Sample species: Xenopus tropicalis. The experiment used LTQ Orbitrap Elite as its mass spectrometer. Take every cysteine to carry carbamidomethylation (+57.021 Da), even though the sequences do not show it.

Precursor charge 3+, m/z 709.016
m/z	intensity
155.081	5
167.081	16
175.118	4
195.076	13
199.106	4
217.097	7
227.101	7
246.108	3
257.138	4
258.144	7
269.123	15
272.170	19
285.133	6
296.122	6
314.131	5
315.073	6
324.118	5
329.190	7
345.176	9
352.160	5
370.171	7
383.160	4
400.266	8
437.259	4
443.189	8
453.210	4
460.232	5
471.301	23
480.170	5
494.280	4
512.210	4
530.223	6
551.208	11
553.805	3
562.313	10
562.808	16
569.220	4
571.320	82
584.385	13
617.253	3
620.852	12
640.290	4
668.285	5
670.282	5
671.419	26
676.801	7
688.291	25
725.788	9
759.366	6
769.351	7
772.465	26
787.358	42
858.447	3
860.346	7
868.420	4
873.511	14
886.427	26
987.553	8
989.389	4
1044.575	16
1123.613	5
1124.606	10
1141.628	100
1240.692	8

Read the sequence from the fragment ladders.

The 3+ precursor at m/z 709.016 corresponds to a neutral mass of 2124.026 Da.

The y ladder begins at 19.018 (water plus a proton) and is read from the C-terminus:
y1 175.118: +156.100 = R
y2 272.170: +97.052 = P
y3 400.266: +128.096 = K
y4 471.301: +71.035 = A
y5 584.385: +113.084 = L/I
y6 671.419: +87.034 = S
y7 772.465: +101.046 = T
y8 873.511: +101.046 = T
y9 987.553: +114.042 = N
y10 1044.575: +57.022 = G
y11 1141.628: +97.053 = P
y12 1240.692: +99.064 = V
Gap between the last y ion and the whole peptide (MH+): 884.34 = an open gap

Together the steps give <884.34>VPGNTTSLAKPR, with each open stretch written as its mass. L stands for leucine or isoleucine, which have the same mass.

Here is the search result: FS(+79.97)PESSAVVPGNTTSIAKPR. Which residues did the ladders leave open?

Gap 884.34 -> FS(+79.97)PESSAV (884.332)
The whole peptide comes to 2124.025 Da, against 2124.026 measured.

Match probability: 90%
Competing matches: FSPES(+79.97)SAVVPGNTTSIAKPR (confidence 5%)
Matched peaks (first sequence): internal PG at 155.081 | y1 at 175.118 | internal PE-28 at 199.106 | b2-98 at 217.097 | internal PE at 227.101 | internal SSA at 246.108 | internal SAV at 258.144 | internal PGN at 269.123 | y2 at 272.170 | internal PES-18 at 296.122 | internal PES at 314.131 | b2 at 315.073 | internal SSAV at 345.176 | internal PGNT at 370.171 | y3 at 400.266 | y8(2+) at 437.259 | b4-98 at 443.189 | y4 at 471.301 | y9(2+) at 494.280 | b5-98 at 530.223 | y11-18(2+) at 562.313 | y11-17(2+) at 562.808 | y11(2+) at 571.320 | y5 at 584.385 | b6-98 at 617.253 | y12(2+) at 620.852 | y6 at 671.419 | b7-98 at 688.291 | y7 at 772.465 | b8-98 at 787.358 | y8 at 873.511 | b9-98 at 886.427 | y9 at 987.553 | y10 at 1044.575 | y11-18 at 1123.613 | y11-17 at 1124.606 | y11 at 1141.628 | y12 at 1240.692